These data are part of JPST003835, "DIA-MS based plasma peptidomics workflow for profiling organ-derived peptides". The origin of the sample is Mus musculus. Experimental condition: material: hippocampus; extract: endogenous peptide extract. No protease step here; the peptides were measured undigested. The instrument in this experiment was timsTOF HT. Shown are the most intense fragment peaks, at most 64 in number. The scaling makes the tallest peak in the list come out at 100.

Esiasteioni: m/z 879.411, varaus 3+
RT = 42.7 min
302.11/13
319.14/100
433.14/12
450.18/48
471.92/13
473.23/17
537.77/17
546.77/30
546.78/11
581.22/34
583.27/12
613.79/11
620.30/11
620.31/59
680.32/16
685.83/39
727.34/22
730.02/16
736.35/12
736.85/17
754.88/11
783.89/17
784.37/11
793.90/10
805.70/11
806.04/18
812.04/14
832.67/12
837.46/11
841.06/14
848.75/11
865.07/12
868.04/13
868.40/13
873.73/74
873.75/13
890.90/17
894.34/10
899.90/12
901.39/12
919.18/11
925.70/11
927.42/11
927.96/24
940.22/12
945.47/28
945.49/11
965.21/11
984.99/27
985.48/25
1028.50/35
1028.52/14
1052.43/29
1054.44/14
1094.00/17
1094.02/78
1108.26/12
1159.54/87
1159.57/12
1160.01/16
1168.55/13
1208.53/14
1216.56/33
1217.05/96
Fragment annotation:
  319.14 y2 +NW
  450.18 y3 +M
  581.22 y4 +M
  1052.43 y8
  583.27 y9^2 +L
  945.47 b10
  473.23 b10^2
  546.77 b11^2 +F
  620.31 b12^2 +F
  685.83 b13^2 +M
  736.35 b14^2 +T
  927.96 b17^2 +LNR
  984.99 b18^2 +N
  1028.50 b19^2 +S
  1094.02 b20^2 +M
  1159.54 b21^2 +M
  1216.56 b22^2 +N
  302.11 y2-NH3
  433.14 y3-NH3
  1217.05 y21-NH3^2
  537.77 b11-H2O^2
  727.34 b14-H2O^2
  783.89 b15-H2O^2
  784.37 b15-NH3^2
  873.73 prec-NH3^3
  736.85 b14^2 13C
Match: SVRSGGSSQVFFMTLNRNSMMNW - very strong
Intensity explained: 66%
Bonds covered: 12 of 22
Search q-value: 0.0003
From protein: Traf2 and NCK-interacting protein kinase (Tnik, P83510)
Position in protein: 1301-1323
Species: Mus musculus
Observed mass: 2635.211 Da
Residues whose order the peaks leave open: S1-V10, N16-R17